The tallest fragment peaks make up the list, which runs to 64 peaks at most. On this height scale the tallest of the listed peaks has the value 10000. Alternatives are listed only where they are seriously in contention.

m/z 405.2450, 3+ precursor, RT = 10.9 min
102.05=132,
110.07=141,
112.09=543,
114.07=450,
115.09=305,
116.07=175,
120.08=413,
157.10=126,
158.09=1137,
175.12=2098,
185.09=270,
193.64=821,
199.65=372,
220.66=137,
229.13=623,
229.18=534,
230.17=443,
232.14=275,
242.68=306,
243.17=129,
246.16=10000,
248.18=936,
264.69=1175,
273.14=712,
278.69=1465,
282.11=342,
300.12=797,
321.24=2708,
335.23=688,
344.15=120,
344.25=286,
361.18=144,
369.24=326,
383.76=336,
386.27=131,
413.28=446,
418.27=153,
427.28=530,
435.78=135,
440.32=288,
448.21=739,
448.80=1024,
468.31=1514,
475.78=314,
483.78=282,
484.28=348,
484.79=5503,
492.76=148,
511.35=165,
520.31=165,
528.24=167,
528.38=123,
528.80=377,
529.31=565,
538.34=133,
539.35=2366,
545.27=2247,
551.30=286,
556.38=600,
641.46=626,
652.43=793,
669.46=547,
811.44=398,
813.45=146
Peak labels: [(112.09, "Imm-R-17"), (157.10, "int PS-28"), (158.09, "y1-17"), (175.12, "y1"), (185.09, "int PS"), (193.64, "b1^2+"), (229.13, "y2-17"), (230.17, "intact tag"), (243.17, "b2^2+"), (246.16, "y2"), (273.14, "y5^2+"), (278.69, "b3^2+"), (282.11, "int PSD-18"), (300.12, "int PSD"), (335.23, "b4^2+"), (344.15, "y3-17"), (361.18, "y3"), (383.76, "b5^2+"), (386.27, "b1"), (418.27, "b6-18^2+"), (427.28, "b6^2+"), (448.21, "y4"), (468.31, "b2-17"), (475.78, "b7-18^2+"), (484.79, "b7^2+"), (520.31, "b8^2+"), (528.24, "y5-17"), (528.38, "a3"), (539.35, "b3-17"), (545.27, "y5"), (556.38, "b3"), (641.46, "a4"), (652.43, "b4-17"), (669.46, "b4")]
Hits:
- [+229.1629]-RVAIPSDAR: 99%
Elemental formula: C49[13C]4H93N16[15N]O15
Order not shown by the fragments: none

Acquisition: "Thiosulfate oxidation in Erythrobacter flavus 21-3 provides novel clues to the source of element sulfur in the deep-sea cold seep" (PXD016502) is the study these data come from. Sample species: Qipengyuania flava. Sample conditions: strain: 21-3; genome: CP032228; material: cells; genotype: wild type; medium: 2216E marine broth in artificial seawater. Enzymatic digestion was performed using trypsin. The fragmentation method was HCD, and the measurements were made on Q Exactive Plus.